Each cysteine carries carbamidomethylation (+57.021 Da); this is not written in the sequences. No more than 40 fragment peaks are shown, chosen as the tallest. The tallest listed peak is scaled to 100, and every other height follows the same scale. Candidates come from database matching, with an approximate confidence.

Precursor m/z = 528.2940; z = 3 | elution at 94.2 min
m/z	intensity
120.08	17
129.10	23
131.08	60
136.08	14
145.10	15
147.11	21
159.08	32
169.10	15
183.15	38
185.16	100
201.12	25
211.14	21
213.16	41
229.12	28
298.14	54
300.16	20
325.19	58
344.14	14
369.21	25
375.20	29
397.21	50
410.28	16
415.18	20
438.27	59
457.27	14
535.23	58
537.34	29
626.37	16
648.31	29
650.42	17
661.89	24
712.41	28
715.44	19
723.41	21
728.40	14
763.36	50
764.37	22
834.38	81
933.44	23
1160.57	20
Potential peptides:
- LVPINLVADICGNGK (99%)
Formula: C69H119N19O21S | Explained intensity: 48% | Cleavages seen: 9 of 14 | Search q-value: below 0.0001 | Observed mass: 1581.860 Da | Order taken from the database: L1-V2, P3-I4, A8-D9, G12-G14
Marked peaks:
y1+: 147.11
y4+: 375.20
y5+: 535.23
y6+: 648.31
y8+: 834.38
y9+: 933.44
y11+: 1160.57
b2+: 213.16
b5+: 537.34
b6+: 650.42
y1-H2O+: 129.10
a2+: 185.16
int. ADI: 300.16
int. PIN: 325.19
int. PINL: 438.27

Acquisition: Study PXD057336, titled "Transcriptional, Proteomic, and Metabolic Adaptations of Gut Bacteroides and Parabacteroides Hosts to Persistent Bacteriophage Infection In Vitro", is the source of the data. Digested with trypsin. Fragmentation was carried out by HCD, with Orbitrap Exploris 480 as the instrument.